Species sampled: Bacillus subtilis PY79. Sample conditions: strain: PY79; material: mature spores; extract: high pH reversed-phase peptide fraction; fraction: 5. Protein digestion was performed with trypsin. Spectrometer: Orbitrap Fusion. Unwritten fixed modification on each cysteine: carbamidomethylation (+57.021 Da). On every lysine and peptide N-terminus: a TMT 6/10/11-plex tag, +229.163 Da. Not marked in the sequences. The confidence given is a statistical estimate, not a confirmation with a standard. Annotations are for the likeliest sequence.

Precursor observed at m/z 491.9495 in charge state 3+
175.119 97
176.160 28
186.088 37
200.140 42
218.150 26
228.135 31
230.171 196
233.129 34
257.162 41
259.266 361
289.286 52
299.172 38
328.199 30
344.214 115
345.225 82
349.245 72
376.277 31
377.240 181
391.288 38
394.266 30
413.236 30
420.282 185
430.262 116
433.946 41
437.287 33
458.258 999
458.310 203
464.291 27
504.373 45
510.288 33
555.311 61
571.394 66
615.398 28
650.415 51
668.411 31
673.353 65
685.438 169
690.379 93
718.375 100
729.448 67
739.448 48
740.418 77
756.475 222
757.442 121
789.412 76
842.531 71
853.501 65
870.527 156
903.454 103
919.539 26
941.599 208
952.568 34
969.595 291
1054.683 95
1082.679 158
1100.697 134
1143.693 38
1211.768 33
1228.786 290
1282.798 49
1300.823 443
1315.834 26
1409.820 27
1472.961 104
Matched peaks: y1 (175.119), y3 (345.225), y4 (458.310), y5 (571.394), y6 (685.438), y7 (756.475), y8 (919.539), b1 (344.214), b2 (458.258), b3 (555.311), b4 (718.375), b5 (789.412), b6 (903.454), y2-NH3 (257.162), y3-NH3 (328.199), y6-NH3 (668.411), y7-NH3 (739.448), a2 (430.262), a4 (690.379), int ANI (299.172), tag ion (230.171)
Match: NNPYANIIAVR
Certainty: 99%
Precursor mass error: -2.4 ppm | Share of listed intensity explained: 42% | Bonds covered: 9 of 10 | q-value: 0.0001 | From protein: Methionine-binding lipoprotein MetQ (metQ, O32167) | Location: 226-236 | Taxon: Bacillus subtilis | Precursor neutral mass: 1472.827 Da | Stretches of unproven order: A9-V10